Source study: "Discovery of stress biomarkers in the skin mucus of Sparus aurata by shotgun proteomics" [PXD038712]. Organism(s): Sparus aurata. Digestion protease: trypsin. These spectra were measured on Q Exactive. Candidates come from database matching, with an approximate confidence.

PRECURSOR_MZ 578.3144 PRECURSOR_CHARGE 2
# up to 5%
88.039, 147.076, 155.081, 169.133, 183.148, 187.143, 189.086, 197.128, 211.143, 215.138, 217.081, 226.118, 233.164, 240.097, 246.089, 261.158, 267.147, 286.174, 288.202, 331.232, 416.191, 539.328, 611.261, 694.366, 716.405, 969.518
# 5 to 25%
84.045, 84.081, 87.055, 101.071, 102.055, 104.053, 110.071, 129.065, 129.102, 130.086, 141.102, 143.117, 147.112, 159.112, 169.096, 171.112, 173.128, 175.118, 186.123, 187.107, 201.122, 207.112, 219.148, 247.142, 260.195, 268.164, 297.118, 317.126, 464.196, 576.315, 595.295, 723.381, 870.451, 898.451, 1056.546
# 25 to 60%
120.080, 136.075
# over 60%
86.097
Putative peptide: VSVFFGGMAIK - 0.99
Elemental formula: C55H86N12O13S
Share of listed intensity explained: 60%
From protein: RNA helicase (DDX39A, A0A671VHE6)
Location: 185-195
Residues the ladder does not order: G6-M8
What each peak is:
* 147.112 = y1+
* 260.195 = y2+
* 331.232 = y3+
* 576.315 = y6+
* 723.381 = y7+
* 870.451 = y8+
* 969.518 = y9+
* 1056.546 = y10+
* 187.107 = b2+
* 286.174 = b3+
* 129.102 = y1-H2O+
* 130.086 = y1-NH3+
* 169.096 = b2-H2O+
* 268.164 = b3-H2O+
* 159.112 = a2+
* 219.148 = int(VF-CO)
* 246.089 = int(GGM)
* 247.142 = int(VF)
* 317.126 = int(GGMA)
* 84.081 = imm. K-NH3
* 86.097 = imm. L/I
* 104.053 = imm. M
* 120.080 = imm. F